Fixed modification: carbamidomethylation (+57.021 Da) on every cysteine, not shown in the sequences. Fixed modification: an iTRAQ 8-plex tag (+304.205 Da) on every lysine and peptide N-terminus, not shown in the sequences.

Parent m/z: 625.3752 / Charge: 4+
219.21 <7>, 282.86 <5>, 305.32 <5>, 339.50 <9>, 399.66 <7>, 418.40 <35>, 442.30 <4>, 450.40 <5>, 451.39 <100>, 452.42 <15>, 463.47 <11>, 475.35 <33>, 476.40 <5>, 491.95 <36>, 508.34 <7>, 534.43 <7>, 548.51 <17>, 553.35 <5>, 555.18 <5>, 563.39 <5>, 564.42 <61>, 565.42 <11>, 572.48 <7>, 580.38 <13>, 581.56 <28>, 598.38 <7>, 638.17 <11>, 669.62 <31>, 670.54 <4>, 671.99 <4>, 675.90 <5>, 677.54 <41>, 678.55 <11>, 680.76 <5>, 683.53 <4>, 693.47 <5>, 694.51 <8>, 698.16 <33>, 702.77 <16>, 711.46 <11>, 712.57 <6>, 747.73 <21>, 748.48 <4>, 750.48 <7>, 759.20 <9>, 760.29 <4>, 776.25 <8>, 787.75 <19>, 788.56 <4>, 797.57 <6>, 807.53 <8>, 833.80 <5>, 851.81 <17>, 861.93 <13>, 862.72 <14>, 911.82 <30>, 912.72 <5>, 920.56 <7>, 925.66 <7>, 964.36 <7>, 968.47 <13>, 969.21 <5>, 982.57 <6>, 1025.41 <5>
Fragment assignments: 451.39 = y1 +K; 564.42 = y2 +L; 282.86 = y2²⁺; 677.54 = y3 +L; 339.50 = y3²⁺; 581.56 = y9²⁺; 638.17 = y10²⁺ +L; 702.77 = y11²⁺ +E; 759.20 = y12²⁺ +L; 787.75 = y13²⁺ +G; 851.81 = y14²⁺ +Q; 964.36 = y16²⁺ +PQ; 418.40 = b1 +L; 475.35 = b2 +G; 797.57 = b5 +PPQ; 925.66 = b6 +Q; 463.47 = b6²⁺; 982.57 = b7 +G; 491.95 = b7²⁺; 548.51 = b8²⁺ +L; 669.62 = b10²⁺ +EL; 698.16 = b11²⁺ +G; 747.73 = b12²⁺ +V; 776.25 = b13²⁺ +G; 861.93 = b15²⁺ +DG; 911.82 = b16²⁺ +V; 968.47 = b17²⁺ +L; 452.42 = y1 M+1; 476.40 = b2 M+1; 565.42 = y2 M+1; 678.55 = y3 M+1
Proposed sequence: LGPPQQGLELGVGDGVLLK - 0.99
Modified residues: only the fixed ones; Share of listed intensity explained: 76%; Bond coverage: 16 of 18; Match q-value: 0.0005

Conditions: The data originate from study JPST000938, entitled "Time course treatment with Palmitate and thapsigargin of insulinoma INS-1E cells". organism=Rattus rattus. Sample conditions: material: INS-1E insulinoma cells; strain: INS-1E. Proteolytic enzyme: trypsin. Instrument used: LTQ Orbitrap Velos. Fragmentation used: CID. Fragment tolerance: 0.5 m/z.